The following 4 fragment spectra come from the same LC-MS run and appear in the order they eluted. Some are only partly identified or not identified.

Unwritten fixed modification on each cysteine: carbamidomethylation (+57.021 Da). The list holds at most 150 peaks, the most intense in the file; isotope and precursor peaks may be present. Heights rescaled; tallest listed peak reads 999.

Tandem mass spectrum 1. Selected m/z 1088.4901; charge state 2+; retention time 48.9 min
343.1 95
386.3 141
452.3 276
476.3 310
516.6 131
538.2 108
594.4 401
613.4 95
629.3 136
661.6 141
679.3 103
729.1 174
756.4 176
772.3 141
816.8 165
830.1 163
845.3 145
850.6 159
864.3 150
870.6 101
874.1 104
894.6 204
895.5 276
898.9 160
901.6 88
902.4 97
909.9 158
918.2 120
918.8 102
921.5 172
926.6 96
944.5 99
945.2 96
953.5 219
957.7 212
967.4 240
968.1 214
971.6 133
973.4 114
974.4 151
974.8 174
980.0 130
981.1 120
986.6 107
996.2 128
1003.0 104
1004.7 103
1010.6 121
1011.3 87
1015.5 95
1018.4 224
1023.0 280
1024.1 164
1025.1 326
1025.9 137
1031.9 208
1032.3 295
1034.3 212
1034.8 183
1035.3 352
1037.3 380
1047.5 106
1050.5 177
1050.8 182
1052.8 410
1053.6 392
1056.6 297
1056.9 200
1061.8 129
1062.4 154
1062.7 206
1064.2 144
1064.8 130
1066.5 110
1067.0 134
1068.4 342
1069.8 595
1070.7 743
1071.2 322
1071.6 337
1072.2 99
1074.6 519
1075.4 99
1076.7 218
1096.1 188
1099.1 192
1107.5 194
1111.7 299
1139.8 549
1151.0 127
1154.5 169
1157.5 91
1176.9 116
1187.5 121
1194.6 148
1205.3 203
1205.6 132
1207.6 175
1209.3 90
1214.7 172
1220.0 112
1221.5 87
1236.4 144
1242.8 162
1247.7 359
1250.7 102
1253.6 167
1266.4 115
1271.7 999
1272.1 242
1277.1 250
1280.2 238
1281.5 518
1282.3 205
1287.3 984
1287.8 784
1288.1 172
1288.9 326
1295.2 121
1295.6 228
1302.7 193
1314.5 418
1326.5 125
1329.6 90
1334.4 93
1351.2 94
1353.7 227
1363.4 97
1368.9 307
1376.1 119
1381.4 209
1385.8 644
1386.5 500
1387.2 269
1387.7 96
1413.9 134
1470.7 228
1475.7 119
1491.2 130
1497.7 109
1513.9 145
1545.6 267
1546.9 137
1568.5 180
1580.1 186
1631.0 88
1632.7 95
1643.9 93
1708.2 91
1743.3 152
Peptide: unidentified
Neutral mass: 2174.966 Da

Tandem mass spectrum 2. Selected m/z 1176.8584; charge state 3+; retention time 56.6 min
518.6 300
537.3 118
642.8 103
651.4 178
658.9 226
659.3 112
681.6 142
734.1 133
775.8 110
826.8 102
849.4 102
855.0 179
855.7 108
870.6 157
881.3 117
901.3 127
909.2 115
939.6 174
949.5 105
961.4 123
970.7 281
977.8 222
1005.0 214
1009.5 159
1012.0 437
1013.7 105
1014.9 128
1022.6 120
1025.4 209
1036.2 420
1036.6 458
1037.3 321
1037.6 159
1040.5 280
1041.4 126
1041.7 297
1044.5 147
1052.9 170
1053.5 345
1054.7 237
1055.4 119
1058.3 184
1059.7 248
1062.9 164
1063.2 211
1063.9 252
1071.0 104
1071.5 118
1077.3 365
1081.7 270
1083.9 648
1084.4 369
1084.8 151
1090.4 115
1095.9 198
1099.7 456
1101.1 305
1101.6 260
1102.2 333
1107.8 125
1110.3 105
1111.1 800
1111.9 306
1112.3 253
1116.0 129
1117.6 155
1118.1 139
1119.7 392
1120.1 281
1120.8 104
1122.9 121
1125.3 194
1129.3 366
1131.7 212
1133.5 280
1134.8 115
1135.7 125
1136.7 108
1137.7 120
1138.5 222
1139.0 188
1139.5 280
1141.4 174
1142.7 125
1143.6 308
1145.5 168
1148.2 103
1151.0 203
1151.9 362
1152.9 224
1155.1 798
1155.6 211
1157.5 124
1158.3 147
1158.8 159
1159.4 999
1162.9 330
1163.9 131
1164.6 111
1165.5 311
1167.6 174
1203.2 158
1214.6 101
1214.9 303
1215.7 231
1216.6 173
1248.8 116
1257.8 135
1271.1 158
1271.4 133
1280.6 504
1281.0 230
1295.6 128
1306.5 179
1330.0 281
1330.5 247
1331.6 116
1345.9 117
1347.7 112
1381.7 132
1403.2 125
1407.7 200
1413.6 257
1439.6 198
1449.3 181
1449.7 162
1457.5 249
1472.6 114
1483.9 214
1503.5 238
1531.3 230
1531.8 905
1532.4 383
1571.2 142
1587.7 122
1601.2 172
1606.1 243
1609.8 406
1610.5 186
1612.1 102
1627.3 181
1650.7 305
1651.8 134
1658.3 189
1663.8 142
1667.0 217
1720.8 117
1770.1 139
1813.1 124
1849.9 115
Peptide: TPLGVFQQVMTCSPCNGTGEISKPCGACSGDGR
Confidence in the match: good
Lower-ranked matches: none
Monoisotopic mass: 3527.5360 Da
Mass error: +4.9 ppm
Intensity explained: 13%
Neutral mass: 3527.553 Da
Order not shown by the fragments: T1-P2, L3-V5, Q7-M10, T11-C12, P14-N16, T18-I21, S22-K23, C25-A27, C28-R33
Peak labels:
m/z 518.6: y10 2+
m/z 855.0: y17 2+
m/z 939.6: b17 2+
m/z 1036.2: y10
m/z 1040.5: y20 2+
m/z 1083.9: y21 2+
m/z 1111.1: y31 3+
m/z 1139.5: b21 2+
m/z 1214.9: y23 2+
m/z 1295.6: b24 2+
m/z 1439.6: b27 2+
m/z 1449.7: b13
m/z 1457.5: y27 2+
m/z 1531.3: y28 2+

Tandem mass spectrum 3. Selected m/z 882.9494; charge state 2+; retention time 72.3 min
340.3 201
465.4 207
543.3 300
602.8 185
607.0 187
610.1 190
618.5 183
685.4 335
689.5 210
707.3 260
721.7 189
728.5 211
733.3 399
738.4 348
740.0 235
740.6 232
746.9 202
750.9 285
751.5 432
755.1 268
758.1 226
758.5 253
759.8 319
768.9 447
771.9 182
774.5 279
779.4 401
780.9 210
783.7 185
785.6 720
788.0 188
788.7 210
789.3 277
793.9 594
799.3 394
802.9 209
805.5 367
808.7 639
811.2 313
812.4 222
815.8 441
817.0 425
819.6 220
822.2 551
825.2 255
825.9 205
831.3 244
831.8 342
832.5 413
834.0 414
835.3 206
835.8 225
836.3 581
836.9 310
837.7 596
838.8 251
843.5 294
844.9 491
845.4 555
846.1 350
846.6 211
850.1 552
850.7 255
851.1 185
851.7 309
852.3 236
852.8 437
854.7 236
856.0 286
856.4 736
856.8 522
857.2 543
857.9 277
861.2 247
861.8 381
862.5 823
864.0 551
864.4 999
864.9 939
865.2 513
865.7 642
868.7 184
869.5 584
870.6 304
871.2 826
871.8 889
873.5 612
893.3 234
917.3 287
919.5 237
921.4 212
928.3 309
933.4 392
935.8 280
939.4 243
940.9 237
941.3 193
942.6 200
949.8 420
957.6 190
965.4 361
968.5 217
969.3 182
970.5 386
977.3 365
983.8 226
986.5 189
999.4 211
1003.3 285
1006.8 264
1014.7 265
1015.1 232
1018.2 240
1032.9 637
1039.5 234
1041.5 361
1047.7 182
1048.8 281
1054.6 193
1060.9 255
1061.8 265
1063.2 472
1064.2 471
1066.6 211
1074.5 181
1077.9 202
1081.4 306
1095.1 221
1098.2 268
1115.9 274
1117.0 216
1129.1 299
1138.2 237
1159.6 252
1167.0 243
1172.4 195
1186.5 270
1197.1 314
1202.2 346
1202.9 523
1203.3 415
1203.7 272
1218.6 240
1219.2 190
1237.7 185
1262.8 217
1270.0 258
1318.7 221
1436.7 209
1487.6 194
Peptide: unidentified
Neutral mass: 1763.884 Da

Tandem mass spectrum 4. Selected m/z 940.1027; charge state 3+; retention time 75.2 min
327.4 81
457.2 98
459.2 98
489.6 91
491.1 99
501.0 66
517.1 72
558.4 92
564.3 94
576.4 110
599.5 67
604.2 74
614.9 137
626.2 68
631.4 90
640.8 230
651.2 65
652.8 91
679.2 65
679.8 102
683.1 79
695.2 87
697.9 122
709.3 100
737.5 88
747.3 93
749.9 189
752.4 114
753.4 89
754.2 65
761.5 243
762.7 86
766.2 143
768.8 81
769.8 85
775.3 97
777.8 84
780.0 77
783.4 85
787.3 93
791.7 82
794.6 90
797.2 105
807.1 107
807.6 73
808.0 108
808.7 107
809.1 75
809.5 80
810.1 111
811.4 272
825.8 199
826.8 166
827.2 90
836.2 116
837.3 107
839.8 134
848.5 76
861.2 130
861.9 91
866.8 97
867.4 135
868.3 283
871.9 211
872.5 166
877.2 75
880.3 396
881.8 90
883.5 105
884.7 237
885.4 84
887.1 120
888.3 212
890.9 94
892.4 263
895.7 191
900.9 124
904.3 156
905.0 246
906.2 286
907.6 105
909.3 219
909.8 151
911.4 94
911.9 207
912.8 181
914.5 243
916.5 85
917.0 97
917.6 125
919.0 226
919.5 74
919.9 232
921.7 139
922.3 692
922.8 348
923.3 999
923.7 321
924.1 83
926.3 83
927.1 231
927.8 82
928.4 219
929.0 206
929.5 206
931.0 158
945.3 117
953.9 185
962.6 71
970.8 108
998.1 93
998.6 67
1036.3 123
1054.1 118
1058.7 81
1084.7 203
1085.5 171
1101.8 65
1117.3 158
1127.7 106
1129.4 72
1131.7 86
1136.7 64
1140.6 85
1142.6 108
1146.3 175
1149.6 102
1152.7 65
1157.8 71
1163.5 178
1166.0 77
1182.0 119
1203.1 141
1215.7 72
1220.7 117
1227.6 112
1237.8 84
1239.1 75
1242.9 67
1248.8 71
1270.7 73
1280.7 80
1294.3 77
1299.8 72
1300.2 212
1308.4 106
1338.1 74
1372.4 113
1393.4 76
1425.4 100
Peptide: DPNGQQDLGNQLLGAVNGFNNFDWNA
Confidence in the match: tentative
Lower-ranked matches: none
Neutral mass: 2817.286 Da
Peak labels:
m/z 761.5: b15 2+
m/z 766.2: y6
m/z 868.3: b8
m/z 880.3: y7
m/z 1157.8: b22 2+
m/z 1280.7: b12

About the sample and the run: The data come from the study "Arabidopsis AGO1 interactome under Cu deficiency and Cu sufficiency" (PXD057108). Biological source: Arabidopsis thaliana. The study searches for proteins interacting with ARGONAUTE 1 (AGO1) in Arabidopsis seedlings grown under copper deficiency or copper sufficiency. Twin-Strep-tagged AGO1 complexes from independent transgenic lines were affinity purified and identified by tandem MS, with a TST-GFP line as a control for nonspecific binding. Digestion: trypsin. Spectra were recorded on Orbitrap Fusion using CID fragmentation. MS2 resolution: low (0.5 m/z tolerance).